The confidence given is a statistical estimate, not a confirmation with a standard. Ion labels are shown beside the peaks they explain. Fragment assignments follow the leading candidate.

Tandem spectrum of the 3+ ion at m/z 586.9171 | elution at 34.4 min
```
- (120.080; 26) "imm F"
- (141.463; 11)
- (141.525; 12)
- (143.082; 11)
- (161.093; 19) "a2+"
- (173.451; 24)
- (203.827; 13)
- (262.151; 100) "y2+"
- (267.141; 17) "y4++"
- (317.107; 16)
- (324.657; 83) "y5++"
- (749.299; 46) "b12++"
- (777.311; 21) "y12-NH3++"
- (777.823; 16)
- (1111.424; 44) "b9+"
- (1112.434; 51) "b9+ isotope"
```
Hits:
- TSFEMDREDDRDSR | low

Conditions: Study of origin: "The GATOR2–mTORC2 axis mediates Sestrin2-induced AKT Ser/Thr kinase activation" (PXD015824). Sampled organism(s): Homo sapiens. Proteins were cut into peptides with trypsin. Which instrument and fragmentation? Orbitrap Fusion and HCD.